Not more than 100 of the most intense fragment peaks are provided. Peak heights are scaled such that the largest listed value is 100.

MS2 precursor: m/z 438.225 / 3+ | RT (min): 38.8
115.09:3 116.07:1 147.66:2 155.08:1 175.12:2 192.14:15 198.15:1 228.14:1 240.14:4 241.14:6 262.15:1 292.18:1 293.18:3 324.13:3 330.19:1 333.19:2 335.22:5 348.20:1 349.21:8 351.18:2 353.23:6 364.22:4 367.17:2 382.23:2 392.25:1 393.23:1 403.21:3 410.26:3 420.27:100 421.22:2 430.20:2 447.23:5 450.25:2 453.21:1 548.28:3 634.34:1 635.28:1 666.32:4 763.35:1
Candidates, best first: {"GGVHVTDVTNASR": "probable, 90%"}
PTMs: none; Cleavages seen: 7 of 12; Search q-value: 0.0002; Taxon: Mycobacterium tuberculosis
Fragment ions: y1 175.12; y2 262.15; y4 447.23; y5 548.28; b4 351.18; b5 450.25; b7 666.32; y4-NH3 430.20

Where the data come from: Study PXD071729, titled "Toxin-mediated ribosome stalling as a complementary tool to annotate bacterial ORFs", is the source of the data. The sample was obtained from Mycobacterium tuberculosis H37Rv. The peptides come from proteins digested with trypsin. Mass spectrometer used: Orbitrap Eclipse.